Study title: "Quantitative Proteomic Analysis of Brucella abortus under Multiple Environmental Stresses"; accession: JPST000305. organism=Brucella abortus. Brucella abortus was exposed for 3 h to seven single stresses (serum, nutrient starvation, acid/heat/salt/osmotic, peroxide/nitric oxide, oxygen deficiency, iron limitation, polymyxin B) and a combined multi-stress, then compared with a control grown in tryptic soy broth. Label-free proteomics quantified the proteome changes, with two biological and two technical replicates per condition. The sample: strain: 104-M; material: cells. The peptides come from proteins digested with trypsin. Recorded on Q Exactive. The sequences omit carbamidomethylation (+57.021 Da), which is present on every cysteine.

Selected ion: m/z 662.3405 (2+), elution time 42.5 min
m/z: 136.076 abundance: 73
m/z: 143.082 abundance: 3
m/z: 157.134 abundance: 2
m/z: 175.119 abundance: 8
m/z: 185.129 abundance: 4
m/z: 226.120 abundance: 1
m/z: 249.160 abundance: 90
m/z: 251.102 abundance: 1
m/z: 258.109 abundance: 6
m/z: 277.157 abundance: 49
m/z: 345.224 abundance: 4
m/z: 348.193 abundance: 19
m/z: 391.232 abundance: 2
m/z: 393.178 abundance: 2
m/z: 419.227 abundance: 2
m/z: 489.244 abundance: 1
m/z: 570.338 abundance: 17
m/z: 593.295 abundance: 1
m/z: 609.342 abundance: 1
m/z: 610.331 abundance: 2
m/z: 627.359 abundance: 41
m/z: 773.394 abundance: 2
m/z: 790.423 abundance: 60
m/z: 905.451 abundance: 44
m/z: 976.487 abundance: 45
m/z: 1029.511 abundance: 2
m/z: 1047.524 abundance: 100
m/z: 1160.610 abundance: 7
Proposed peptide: YLAADYGPQGIR
Match probability: 99%
PTMs: none
Elemental formula: C60H90N16O18
Explained intensity: 99%
Backbone bonds with an ion: 9 of 11
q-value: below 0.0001
Protein match: Enoyl-[acyl-carrier-protein] reductase [NADH] (fabI-2, Q57A95)
Neutral mass: 1322.666 Da
Order not shown by the fragments: P8-Q9, G10-I11
Assigned peaks:
  136.076 Imm-Y
  143.082 int. AA
  157.134 int. LA-CO
  175.119 y_1
  185.129 int. LA
  226.120 int. PQ
  249.160 a_2
  258.109 int. AAD
  277.157 b_2
  345.224 y_3
  348.193 b_3
  391.232 a_4
  419.227 b_4
  570.338 y_5
  610.331 y_6-NH3
  627.359 y_6
  773.394 y_7-NH3
  790.423 y_7
  905.451 y_8
  976.487 y_9
  1029.511 y_10-H2O
  1047.524 y_10
  1160.610 y_11